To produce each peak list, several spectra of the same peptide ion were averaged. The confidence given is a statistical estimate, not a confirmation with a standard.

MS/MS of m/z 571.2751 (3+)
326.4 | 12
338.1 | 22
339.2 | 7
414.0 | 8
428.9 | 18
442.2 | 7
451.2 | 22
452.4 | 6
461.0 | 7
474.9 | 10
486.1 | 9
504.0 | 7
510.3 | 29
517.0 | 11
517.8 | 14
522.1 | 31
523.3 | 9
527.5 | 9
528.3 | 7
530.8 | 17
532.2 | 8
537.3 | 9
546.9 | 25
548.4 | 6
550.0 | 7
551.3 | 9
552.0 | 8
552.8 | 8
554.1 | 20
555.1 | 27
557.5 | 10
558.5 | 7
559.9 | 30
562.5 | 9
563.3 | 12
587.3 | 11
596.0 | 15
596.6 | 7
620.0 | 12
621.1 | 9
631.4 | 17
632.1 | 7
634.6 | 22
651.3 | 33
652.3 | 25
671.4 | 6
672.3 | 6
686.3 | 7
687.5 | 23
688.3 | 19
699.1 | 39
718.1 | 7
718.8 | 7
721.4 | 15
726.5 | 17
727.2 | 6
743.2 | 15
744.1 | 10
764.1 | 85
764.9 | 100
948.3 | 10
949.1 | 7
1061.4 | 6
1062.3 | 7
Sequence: C[+39.9949]FTDIRDGIEALYR
Conf.: very likely, 90%
Theoretical neutral mass: 1710.8036 Da; Share of listed intensity explained: 30%; Protein match: Bifunctional polymyxin resistance protein ArnA (arnA, P77398); Location: 536-549; Organism: Escherichia coli; Order not shown by the fragments: C1-I5, R6-G8, Y13-R14
What each peak is:
764.1 y6
651.3 y5
522.1 y4
546.9 y9++
338.1 y2
451.2 y3
631.4 b11++
596.0 b10++
620.0 b5
326.4 y5++
948.3 b8
474.9 b8++ or y12+++
1061.4 b9
452.4 y3 13C

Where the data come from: Origin (species): Escherichia coli. Precursors were fragmented using CID. Fragment masses are of low resolution, good to about 0.5 m/z.